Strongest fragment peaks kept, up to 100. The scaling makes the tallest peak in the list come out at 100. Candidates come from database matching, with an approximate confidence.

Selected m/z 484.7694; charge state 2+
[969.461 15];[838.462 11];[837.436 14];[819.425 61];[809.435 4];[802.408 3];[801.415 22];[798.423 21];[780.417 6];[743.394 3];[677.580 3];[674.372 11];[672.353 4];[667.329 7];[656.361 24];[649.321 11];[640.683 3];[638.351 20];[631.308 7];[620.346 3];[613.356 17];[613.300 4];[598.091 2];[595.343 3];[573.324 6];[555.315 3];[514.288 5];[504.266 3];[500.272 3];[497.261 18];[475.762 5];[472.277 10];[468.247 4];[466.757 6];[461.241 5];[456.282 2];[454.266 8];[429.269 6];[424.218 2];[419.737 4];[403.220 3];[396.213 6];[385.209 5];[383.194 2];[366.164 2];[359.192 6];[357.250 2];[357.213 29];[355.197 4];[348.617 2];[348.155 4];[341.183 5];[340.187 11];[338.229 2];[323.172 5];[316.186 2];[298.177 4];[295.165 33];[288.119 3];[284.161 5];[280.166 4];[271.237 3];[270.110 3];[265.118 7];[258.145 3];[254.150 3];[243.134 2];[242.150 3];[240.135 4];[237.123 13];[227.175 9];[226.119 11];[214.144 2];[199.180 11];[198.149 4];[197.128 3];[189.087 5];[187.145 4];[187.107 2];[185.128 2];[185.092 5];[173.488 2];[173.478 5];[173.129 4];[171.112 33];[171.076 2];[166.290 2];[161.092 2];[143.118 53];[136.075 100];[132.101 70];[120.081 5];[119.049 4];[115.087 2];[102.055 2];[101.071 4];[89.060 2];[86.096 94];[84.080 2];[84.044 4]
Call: AVSTLTTYL [confident, 99%]
Modifications: none
Calculated mass: 967.5226 Da
Intensity explained: 64%
Bond coverage: 7 of 8
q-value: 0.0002
Species: Homo sapiens
Measured neutral mass: 967.524 Da
Peak labels:
y1	132.101
y2	295.165
y3	396.213
y4	497.261
y7	798.423
b2	171.112
b3	258.145
b4	359.192
b5	472.277
b6	573.324
b7	674.372
b8	837.436
y7-H2O	780.417
b3-H2O	240.135
b4-H2O	341.183
b5-H2O	454.266
b6-H2O	555.315
b7-H2O	656.361
b8-H2O	819.425
a2	143.118
a8	809.435
p-H2O 2+	475.762
int(ST-CO)	161.092
int(ST-H2O)	171.076
int(VS)	187.107
int(ST)	189.087
int(TY-CO)	237.123
int(TY)	265.118
int(TLT-H2O)	298.177
int(TLT)	316.186
int(TTY-H2O)	348.155
int(TTY)	366.164
int(STLT)	403.220
imm L/I	86.096
imm Y	136.075
Probable co-eluting peptide: LLASEVPQL, charge 2, m/z 485.29; its peaks: b2 227.175, y3 357.213, y4 456.282, b5 514.288, b6 613.356, y6 672.353, y7 743.394, b8 838.462

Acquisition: The sample was obtained from Homo sapiens. Experimental condition: run type: fraction series; strain: SK-N-MC expressing HLA-A*02:01; material: cells; health: Ewing sarcoma; treatment: untreated; extract: HLA class I peptides (bb7.2 immunoprecipitation); fraction: 4. Protease treatment was omitted before the peptides were measured. The mass spectrometer used for acquisition was Orbitrap Fusion.